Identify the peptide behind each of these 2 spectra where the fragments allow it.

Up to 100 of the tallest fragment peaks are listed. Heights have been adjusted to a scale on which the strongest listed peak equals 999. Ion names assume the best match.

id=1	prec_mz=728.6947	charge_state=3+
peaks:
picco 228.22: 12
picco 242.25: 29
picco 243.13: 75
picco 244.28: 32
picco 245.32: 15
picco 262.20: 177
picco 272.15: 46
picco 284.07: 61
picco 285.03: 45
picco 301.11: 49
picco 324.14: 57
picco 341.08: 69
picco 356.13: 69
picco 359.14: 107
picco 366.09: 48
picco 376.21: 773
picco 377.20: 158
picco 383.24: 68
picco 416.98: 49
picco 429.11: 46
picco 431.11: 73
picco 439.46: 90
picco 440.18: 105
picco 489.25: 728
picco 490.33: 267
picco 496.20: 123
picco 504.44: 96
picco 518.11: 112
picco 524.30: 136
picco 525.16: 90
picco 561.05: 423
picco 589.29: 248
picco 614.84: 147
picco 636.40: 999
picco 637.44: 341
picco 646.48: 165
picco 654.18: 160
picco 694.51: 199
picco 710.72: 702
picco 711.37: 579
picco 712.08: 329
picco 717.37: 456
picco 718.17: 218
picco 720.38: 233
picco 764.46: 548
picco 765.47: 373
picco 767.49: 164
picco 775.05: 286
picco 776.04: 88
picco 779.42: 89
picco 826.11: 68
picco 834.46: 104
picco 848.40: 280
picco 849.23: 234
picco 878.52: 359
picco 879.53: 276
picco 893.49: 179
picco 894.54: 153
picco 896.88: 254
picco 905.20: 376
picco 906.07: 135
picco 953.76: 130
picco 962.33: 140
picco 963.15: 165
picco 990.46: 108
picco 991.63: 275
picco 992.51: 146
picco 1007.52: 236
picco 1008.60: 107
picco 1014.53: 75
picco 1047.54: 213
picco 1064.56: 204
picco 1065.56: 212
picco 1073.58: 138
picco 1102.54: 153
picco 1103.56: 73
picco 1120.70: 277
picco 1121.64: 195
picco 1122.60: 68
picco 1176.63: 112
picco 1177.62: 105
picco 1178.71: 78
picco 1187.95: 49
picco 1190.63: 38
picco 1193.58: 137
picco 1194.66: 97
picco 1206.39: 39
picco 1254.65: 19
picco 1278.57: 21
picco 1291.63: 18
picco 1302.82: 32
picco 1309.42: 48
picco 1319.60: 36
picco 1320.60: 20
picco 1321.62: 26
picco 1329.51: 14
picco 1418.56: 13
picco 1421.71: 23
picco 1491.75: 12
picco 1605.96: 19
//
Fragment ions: 262.20 y2; 383.24 y7(2+); 878.52 y8; 489.25 y9(2+); 1193.58 y11; 1421.71 y13; 711.37 y13(2+); 359.14 b3; 991.63 b8; 654.18 b11(2+); 710.72 b12(2+); 962.33 b17(2+); 1176.63 y11-17; 1190.63 b10-17; 992.51 b8 M+1; 1177.62 y11-17 M+1; 1194.66 y11 M+1
Proposed peptide: Q[Deamidated]TKIYKEVSEVIDDGESSR
Assignment confidence: strong

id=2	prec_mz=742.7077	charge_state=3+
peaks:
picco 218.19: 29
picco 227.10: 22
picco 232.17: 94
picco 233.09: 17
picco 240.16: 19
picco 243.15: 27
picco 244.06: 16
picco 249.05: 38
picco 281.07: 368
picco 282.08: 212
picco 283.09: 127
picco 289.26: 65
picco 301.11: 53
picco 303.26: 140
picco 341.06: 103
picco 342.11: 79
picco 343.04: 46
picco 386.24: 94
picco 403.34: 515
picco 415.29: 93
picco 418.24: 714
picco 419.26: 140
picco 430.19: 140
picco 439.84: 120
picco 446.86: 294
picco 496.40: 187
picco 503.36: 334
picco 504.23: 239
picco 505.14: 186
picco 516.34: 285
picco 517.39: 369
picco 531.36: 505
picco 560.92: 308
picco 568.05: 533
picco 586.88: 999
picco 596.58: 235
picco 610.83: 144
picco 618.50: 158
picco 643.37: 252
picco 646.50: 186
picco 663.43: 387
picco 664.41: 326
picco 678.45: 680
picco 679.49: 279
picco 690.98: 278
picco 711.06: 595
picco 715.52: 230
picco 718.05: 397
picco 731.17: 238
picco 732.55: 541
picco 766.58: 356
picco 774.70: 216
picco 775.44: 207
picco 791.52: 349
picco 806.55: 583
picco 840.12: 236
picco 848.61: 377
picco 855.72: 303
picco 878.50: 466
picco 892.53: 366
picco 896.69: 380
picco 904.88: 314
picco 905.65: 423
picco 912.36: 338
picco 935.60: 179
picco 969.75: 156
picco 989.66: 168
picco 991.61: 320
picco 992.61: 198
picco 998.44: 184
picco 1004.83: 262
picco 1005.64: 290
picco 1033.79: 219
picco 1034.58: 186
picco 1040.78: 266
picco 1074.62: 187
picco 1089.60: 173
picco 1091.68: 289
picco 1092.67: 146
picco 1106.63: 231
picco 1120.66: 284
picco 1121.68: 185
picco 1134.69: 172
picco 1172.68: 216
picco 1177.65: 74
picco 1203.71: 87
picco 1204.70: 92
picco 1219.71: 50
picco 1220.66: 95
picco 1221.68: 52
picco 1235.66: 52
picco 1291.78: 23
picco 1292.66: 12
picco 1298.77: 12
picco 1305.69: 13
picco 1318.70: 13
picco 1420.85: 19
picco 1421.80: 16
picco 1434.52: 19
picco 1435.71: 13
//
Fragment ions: no ion series assigned
Proposed peptide: unidentified

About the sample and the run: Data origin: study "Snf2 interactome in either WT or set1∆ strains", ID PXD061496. The sample was prepared from Saccharomyces cerevisiae. Digestion enzyme: trypsin. MS instrument: Orbitrap Fusion. The fragment scans are low resolution (about ±0.5 m/z).